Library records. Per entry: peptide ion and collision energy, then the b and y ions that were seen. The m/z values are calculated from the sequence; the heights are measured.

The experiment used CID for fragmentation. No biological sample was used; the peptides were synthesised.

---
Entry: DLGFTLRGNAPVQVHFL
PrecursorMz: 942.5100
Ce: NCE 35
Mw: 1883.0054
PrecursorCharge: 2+
ions:
  - [279.170, 85, "y2"]
  - [286.140, 127, "b3"]
  - [416.229, 1570, "y3"]
  - [433.208, 54, "b4"]
  - [515.298, 451, "y4"]
  - [523.275, 72, "b10^2+"]
  - [534.256, 139, "b5"]
  - [541.293, 50, "y10^2+"]
  - [571.801, 138, "b11^2+"]
  - [619.344, 123, "y11^2+"]
  - [621.336, 263, "b12^2+"]
  - [643.356, 355, "y5"]
  - [647.340, 89, "b6"]
  - [675.886, 132, "y12^2+"]
  - [685.365, 856, "b13^2+"]
  - [726.410, 402, "y13^2+"]
  - [734.899, 1342, "b14^2+"]
  - [742.425, 157, "y6"]
  - [799.944, 203, "y14^2+"]
  - [803.428, 10000, "b15^2+"]
  - [803.441, 10000, "b7"]
  - [828.454, 1066, "y15^2+"]
  - [839.477, 2188, "y7"]
  - [860.462, 325, "b8"]
  - [876.963, 8774, "b16^2+"]
  - [884.996, 4194, "y16^2+"]
  - [910.515, 811, "y8"]
  - [974.505, 900, "b9"]
  - [1024.557, 111, "y9"]
  - [1045.542, 4080, "b10"]
  - [1081.579, 616, "y10"]
  - [1142.595, 177, "b11"]
  - [1237.680, 289, "y11"]
  - [1241.664, 1689, "b12"]
  - [1350.764, 129, "y12"]
  - [1369.722, 1755, "b13"]
  - [1451.812, 526, "y13"]
  - [1468.791, 5249, "b14"]
  - [1598.880, 7, "y14"]
  - [1605.850, 45, "b15"]
  - [1655.902, 28, "y15"]

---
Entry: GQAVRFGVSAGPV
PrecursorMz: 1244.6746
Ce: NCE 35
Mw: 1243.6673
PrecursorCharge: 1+
ions:
  - [356.193, 699, "b4"]
  - [430.230, 436, "y5"]
  - [512.294, 9126, "b5"]
  - [529.298, 750, "y6"]
  - [586.320, 355, "y7"]
  - [659.362, 1844, "b6"]
  - [716.384, 1842, "b7"]
  - [733.388, 1340, "y8"]
  - [815.452, 3279, "b8"]
  - [889.489, 5483, "y9"]
  - [902.484, 6055, "b9"]
  - [973.521, 6621, "b10"]
  - [988.557, 5410, "y10"]
  - [1030.543, 10000, "b11"]
  - [1059.595, 4785, "y11"]
  - [1127.596, 7295, "b12"]
  - [1187.653, 806, "y12"]

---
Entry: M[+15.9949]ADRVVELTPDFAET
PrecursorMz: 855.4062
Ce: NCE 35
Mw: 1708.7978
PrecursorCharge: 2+
ions:
  - [249.108, 21, "y2"]
  - [320.145, 50, "y3"]
  - [334.107, 16, "b3"]
  - [409.197, 8, "b7^2+"]
  - [465.739, 4, "b8^2+"]
  - [467.214, 114, "y4"]
  - [490.208, 58, "b4"]
  - [516.263, 62, "b9^2+"]
  - [564.790, 1, "b10^2+"]
  - [582.241, 43, "y5"]
  - [589.276, 295, "b5"]
  - [622.303, 34, "b11^2+"]
  - [679.293, 7402, "y6"]
  - [688.345, 1742, "b6"]
  - [695.837, 584, "b12^2+"]
  - [731.356, 1010, "b13^2+"]
  - [746.370, 79, "y13^2+"]
  - [780.341, 6040, "y7"]
  - [795.877, 2162, "b14^2+"]
  - [817.387, 1248, "b7"]
  - [893.425, 790, "y8"]
  - [930.471, 8252, "b8"]
  - [1022.468, 1223, "y9"]
  - [1031.519, 10000, "b9"]
  - [1121.536, 283, "y10"]
  - [1128.572, 38, "b10"]
  - [1220.604, 24, "y11"]
  - [1243.599, 392, "b11"]
  - [1376.706, 19, "y12"]
  - [1390.667, 539, "b12"]
  - [1461.704, 507, "b13"]
  - [1491.733, 10, "y13"]
  - [1562.770, 2, "y14"]
  - [1590.747, 2, "b14"]